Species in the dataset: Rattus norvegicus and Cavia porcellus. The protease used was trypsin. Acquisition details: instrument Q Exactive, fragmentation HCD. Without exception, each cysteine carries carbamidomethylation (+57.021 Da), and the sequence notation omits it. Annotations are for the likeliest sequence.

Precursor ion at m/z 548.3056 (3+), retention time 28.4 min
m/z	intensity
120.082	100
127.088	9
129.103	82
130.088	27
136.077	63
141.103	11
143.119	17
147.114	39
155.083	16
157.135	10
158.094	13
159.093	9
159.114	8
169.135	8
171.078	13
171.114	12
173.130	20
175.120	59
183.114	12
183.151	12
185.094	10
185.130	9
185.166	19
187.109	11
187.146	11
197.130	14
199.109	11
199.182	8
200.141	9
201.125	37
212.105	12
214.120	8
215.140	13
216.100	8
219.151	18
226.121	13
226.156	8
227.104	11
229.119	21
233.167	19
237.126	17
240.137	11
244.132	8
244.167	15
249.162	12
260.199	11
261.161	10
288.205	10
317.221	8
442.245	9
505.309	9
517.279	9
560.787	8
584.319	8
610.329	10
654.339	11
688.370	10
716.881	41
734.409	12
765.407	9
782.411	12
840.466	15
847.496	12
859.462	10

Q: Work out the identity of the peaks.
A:
120.082	imm F
136.077	imm Y
158.094	y1-NH3
175.120	y1
183.151	a2
212.105	internal PGG
214.120	internal GGV
517.279	y5
560.787	y9²⁺
610.329	y10²⁺
688.370	y12²⁺
716.881	y13²⁺
765.407	y14²⁺

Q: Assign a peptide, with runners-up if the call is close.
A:
* LPGGVVFHYRPGSTR, probability 0.99